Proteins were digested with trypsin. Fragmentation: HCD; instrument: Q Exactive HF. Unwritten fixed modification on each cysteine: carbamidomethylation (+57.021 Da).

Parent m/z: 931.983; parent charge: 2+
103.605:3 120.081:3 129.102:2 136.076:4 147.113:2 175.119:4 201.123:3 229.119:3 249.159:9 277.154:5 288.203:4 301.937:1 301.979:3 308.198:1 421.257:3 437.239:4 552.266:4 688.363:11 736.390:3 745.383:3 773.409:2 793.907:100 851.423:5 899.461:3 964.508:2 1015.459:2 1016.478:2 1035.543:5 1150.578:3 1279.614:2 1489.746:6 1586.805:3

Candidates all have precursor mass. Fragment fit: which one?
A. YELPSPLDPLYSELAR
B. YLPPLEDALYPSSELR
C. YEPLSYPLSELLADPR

Chosen: B (YLPPLEDALYPSSELR). Matches (b and y ions) = 1 for A, 14 for B and 1 for C.

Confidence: 0.99
Annotation: imm Y 136.076 | y1 175.119 | a2 249.159 | b2 277.154 | y2 288.203 | int(LPP) 308.198 | int(PPLE) 437.239 | int(PPLED) 552.266 | y6 688.363 | y13++ 745.383 | y14++ 793.907 | y7 851.423 | b8 899.461 | y8 964.508 | y9 1035.543 | y10 1150.578 | y11 1279.614 | y13 1489.746 | y14 1586.805